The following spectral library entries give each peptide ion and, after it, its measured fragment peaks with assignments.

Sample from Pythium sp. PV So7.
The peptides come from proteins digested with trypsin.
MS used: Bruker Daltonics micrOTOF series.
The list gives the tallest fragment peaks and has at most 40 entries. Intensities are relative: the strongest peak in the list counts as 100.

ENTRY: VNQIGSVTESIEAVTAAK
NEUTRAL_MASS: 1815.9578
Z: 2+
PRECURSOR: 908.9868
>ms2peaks
342.178 / 40 <b3>, 455.264 / 30 <b4>, 463.401 / 14,
599.306 / 9 <b6>, 663.339 / 8, 680.364 / 20 <b7-H2O>,
689.381 / 13 <y7>, 698.368 / 21, 708.188 / 9,
737.388 / 9, 756.358 / 8, 803.774 / 11,
809.393 / 8, 871.451 / 14, 879.887 / 25,
889.503 / 12 <y9>, 891.471 / 9, 899.297 / 35,
905.089 / 20, 905.434 / 37, 905.770 / 19,
912.488 / 16, 917.127 / 13, 919.535 / 23,
982.899 / 14, 1018.539 / 23 <y10>, 1119.589 / 69 <y11>,
1202.534 / 10, 1218.649 / 13 <y12>, 1305.685 / 22 <y13>,
1318.705 / 8, 1362.719 / 33 <y14>, 1363.706 / 53,
1376.958 / 16, 1475.795 / 20 <y15>, 1563.795 / 12,
1583.784 / 25, 1603.853 / 45 <y16>, 1798.956 / 47,
1816.971 / 100 <parent>
Certainty: almost certain, 99%